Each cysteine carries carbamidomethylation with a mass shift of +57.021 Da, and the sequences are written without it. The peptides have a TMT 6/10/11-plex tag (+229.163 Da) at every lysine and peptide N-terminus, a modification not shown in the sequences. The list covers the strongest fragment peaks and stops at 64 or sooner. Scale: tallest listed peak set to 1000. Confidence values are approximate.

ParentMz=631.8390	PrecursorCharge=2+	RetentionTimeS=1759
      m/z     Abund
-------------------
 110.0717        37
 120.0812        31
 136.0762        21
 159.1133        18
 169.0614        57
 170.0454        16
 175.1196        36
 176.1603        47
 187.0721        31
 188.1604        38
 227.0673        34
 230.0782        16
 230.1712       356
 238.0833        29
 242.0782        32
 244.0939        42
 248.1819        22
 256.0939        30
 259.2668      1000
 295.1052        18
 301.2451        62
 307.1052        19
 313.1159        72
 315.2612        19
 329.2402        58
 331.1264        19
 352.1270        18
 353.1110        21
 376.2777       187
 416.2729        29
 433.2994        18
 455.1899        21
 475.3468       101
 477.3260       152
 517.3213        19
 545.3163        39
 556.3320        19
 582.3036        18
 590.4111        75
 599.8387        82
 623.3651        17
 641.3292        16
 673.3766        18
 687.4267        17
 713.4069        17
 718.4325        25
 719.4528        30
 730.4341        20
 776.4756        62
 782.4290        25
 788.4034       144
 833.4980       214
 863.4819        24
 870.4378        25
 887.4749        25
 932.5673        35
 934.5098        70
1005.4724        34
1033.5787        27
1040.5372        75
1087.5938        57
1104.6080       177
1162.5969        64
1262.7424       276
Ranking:
1. VSGM[Oxidation]PEIER - 80%
Peak annotations: 230.17 -> cleaved tag | 599.84 -> precursor-CH4SO++ | 301.25 -> a1 | 329.24 -> b1 | 175.12 -> y1 | 416.27 -> b2 | 782.43 -> b6-CH4SO | 556.33 -> b4-CH4SO
Probable co-eluting peptide: VSEQDVK [z=2] - 376.28 -> y1 | 475.35 -> y2 | 545.32 -> b3 | 673.38 -> b4 | 718.43 -> y4 | 788.40 -> b5 | 934.51 -> y6

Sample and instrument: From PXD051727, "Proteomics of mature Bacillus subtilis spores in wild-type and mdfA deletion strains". Sample: Bacillus subtilis PY79. Sample details: strain: PY79; material: mature spores; extract: high pH reversed-phase peptide fraction; fraction: 1. Digestion protease: trypsin. Acquisition was done on Orbitrap Fusion.